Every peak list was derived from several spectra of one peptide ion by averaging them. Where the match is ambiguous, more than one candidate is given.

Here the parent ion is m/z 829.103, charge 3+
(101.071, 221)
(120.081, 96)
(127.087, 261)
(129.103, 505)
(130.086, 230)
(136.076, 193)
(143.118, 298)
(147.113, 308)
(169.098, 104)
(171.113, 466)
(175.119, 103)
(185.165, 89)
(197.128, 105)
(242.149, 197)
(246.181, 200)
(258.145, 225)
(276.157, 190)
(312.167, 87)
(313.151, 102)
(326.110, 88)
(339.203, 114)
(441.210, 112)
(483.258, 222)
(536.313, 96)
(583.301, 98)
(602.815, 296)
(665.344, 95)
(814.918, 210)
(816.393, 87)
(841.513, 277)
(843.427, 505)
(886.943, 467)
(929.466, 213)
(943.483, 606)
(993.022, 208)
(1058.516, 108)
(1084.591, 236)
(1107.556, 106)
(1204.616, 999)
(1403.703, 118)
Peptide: VAASK(co2)VLSGPQAQPAGDKAEFIEK (prob. 99%)
Calculated mass: 2484.2860 Da | Bond coverage: 14 of 23
Matched peaks:
| m/z | ion |
|---|---|
| 147.113 | y1 |
| 276.157 | y2 |
| 536.313 | y4 |
| 665.344 | y5 |
| 1107.556 | y10 |
| 1204.616 | y11 |
| 602.815 | y11 2+ |
| 1403.703 | y13 |
| 814.918 | y15 2+ |
| 843.427 | y16 2+ |
| 886.943 | y17 2+ |
| 943.483 | y18 2+ |
| 993.022 | y19 2+ |
| 171.113 | b2 |
| 242.149 | b3 |
| 129.103 | y1-H2O |
| 130.086 | y1-NH3 |
| 258.145 | y2-H2O |
| 483.258 | b5-H2O |
| 583.301 | b6-NH3 |
| 143.118 | a2 |
| 169.098 | internal PA |
| 101.071 | immonium Q |
| 120.081 | immonium F |

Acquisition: Organism of origin: Escherichia coli. For these spectra the fragmentation method was HCD.